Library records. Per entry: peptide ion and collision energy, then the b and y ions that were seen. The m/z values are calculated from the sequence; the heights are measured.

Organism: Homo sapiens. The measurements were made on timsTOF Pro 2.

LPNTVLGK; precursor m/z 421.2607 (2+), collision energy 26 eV
204.134/0.72 y2
317.218/0.56 y3
325.187/0.22 b3
416.287/0.10 y4
426.235/0.20 b4
517.334/0.77 y5
525.303/0.26 b5
631.377/0.70 y6
695.409/0.23 b7
728.430/1.00 y7

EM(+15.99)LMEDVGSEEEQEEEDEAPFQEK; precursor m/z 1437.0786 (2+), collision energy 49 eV
276.155/0.22 y2
390.169/0.05 b3
404.214/0.12 y3
521.210/0.21 b4
648.335/1.00 y5
650.252/0.17 b5
719.372/0.14 y6
765.279/0.24 b6
848.415/0.27 y7
864.348/0.21 b7
921.369/0.22 b8
963.442/0.12 y8
1008.401/0.15 b9
1092.484/0.11 y9
1221.527/0.05 y10
1266.486/0.21 b11
1350.570/0.06 y11
1652.630/0.15 b14

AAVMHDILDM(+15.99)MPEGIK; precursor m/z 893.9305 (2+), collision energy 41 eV
317.218/1.00 y3
446.261/0.73 y4
510.249/0.33 b5
543.314/0.27 y5
625.276/0.49 b6
674.354/0.87 y6
738.360/0.87 b7
821.390/0.58 y7
851.444/0.22 b8
936.417/0.51 y8
966.471/0.56 b9
1113.507/0.44 b10
1244.547/0.51 b11

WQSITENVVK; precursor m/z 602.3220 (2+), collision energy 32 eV
315.145/0.69 b2
345.250/0.16 y3
402.177/0.18 b3
459.293/0.53 y4
515.261/0.16 b4
588.335/0.29 y5
616.309/0.27 b5
689.383/1.00 y6
745.352/0.28 b6
802.467/0.20 y7
889.499/0.62 y8
958.463/0.28 b8
1017.557/0.42 y9

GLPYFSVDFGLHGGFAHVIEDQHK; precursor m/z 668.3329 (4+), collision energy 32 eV
385.196/1.00 y6^2+
412.230/0.13 y3
431.229/0.45 b4
434.730/0.56 y7^2+
527.257/0.31 y4
578.297/0.44 b5
656.300/0.18 y5
669.333/0.85 y12^2+
737.863/0.37 y13^2+
769.384/0.87 y6
797.888/0.36 b15^2+
822.916/0.77 y15^2+
868.452/0.33 y7
896.450/0.53 y16^2+
953.963/0.56 y17^2+
1005.511/0.13 y8
1047.014/0.65 y19^2+
1120.548/0.59 y20^2+

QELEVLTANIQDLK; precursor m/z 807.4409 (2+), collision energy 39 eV
258.108/0.09 b2
260.197/0.32 y2
371.193/0.51 b3
375.224/0.49 y3
500.235/0.91 b4
503.282/0.74 y4
599.304/1.00 b5
616.366/0.37 y5
712.388/0.34 b6
730.409/0.50 y6
801.446/0.29 y7
813.435/0.44 b7
884.472/0.09 b8
902.494/0.70 y8
1015.578/0.58 y9
1114.647/0.08 y10
1243.689/0.09 y11
1356.773/0.18 y12

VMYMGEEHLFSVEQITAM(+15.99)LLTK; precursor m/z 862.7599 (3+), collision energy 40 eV
231.116/0.33 b2
394.180/0.41 b3
517.799/0.67 y9^2+
525.220/0.39 b4
619.273/0.18 b10^2+
692.401/0.33 y6
711.284/0.49 b6
793.449/1.00 y7
840.873/0.64 b14^2+
906.533/0.39 y8
1034.591/0.34 y9
1090.470/0.92 b9
1178.582/0.46 y20^2+
1237.538/0.16 b10

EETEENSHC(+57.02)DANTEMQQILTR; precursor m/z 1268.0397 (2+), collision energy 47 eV
389.251/0.53 y3
618.225/0.68 b5
630.393/0.29 y5
758.452/0.29 y6
889.492/0.68 y7
956.359/1.00 b8
1116.390/0.58 b9

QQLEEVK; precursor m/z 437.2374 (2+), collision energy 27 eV
246.181/0.65 y2
370.208/0.41 b3
375.224/0.34 y3
504.266/1.00 y4
617.350/0.64 y5
745.409/0.16 y6

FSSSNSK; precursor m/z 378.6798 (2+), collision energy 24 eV
234.145/0.32 y2
235.108/0.24 b2
348.188/0.38 y3
435.220/0.34 y4
522.252/0.57 y5
609.284/1.00 y6

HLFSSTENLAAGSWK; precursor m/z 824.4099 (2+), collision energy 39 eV
251.150/0.38 b2
333.192/0.60 y2
398.219/0.81 b3
420.224/1.00 y3
477.246/0.51 y4
548.283/0.79 y5
619.320/0.43 y6
732.404/0.16 y7
846.447/0.19 y8
1171.574/0.38 b11
1250.601/0.60 y12
1501.707/0.49 b14

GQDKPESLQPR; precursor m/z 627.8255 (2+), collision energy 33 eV
301.114/1.00 b3
429.209/0.26 b4
600.346/0.65 y5
729.389/0.67 y6
826.442/0.74 y7

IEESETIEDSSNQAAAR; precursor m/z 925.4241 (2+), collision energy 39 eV
243.134/0.56 b2
246.156/1.00 y2
317.193/0.70 y3
372.177/0.80 b3
388.230/0.73 y4
459.209/0.45 b4
516.289/0.16 y5
588.251/0.77 b5
630.332/0.72 y6
689.299/0.39 b6
717.364/0.81 y7
802.383/0.39 b7
804.396/0.44 y8
919.423/0.45 y9
931.425/0.36 b8
1046.452/0.58 b9
1048.465/0.42 y10
1133.484/0.36 b10
1161.549/0.19 y11
1262.597/0.16 y12
1391.640/0.59 y13